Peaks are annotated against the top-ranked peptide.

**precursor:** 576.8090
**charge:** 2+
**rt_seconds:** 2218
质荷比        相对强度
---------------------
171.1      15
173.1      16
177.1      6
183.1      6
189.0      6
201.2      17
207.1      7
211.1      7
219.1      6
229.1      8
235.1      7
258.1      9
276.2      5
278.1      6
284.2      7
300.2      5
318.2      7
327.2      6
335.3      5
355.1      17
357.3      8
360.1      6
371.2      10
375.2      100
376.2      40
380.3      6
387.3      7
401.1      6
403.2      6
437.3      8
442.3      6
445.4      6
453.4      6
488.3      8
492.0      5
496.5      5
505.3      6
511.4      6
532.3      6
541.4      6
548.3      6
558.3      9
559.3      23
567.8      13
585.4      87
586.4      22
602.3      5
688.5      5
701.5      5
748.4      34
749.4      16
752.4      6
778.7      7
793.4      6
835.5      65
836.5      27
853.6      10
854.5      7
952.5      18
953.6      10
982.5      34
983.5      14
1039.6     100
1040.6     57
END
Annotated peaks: y2+ 278.1; y3+ 375.2; y4+ 488.3; y5+ 585.4; y6+ 748.4; y7+ 835.5; y8+ 982.5; y8++ 492.0; y9+ 1039.6; b2+ 171.1; b3+ 318.2; y3-H2O+ 357.3; b3-H2O+ 300.2; b4-H2O+ 387.3; p-H2O++ 567.8; y5+ 13C 586.4; y6+ 13C 749.4; y7+ 13C 836.5; y8+ 13C 983.5; y9+ 13C 1040.6
Call: IGFSYPLPMK
ID confidence: 0.99
PTMs: none
Formula: C56H85N11O13S
Theoretical neutral mass: 1151.6049 Da
Error: -1.3 ppm
Matched intensity: 62%
Bonds covered: 8 of 9
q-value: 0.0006
Precursor neutral mass: 1151.603 Da
Order not shown by the fragments: M9-K10

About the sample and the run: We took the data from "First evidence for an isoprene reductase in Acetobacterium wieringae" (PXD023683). Experimental condition: organism: enrichment culture (Acetobacterium wieringae and Comamonas sp.); material: cells; medium: H2/bicarbonate minimal medium; treatment: no isoprene; time: 10 days. Digestion enzyme: trypsin. Acquired on Orbitrap Fusion Lumos with HCD. Fragment masses are of low resolution, good to about 0.5 m/z.